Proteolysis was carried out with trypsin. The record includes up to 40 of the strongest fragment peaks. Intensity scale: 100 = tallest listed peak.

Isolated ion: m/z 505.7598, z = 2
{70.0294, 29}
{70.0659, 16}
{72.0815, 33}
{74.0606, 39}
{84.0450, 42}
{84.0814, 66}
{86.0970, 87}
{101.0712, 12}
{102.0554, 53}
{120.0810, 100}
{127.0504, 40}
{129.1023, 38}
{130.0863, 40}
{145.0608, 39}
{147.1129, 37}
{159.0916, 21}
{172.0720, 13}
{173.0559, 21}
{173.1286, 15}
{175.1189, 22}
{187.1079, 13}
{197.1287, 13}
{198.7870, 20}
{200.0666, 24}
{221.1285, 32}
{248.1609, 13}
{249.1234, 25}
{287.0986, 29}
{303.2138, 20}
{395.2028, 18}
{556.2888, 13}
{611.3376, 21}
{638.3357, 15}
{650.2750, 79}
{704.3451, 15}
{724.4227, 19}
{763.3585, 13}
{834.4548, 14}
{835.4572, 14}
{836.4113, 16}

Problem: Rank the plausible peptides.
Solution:
  (+57.02)-DNLYSLTK (prob. 85%)

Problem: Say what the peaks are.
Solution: 74.0606 (imm T) | 84.0814 (imm K-NH3) | 86.0970 (imm L/I) | 129.1023 (y1-H2O) | 130.0863 (y1-NH3) | 145.0608 (a1) | 147.1129 (y1) | 173.0559 (b1) | 248.1609 (y2) | 287.0986 (b2) | 611.3376 (y5) | 650.2750 (b5) | 724.4227 (y6) | 763.3585 (b6)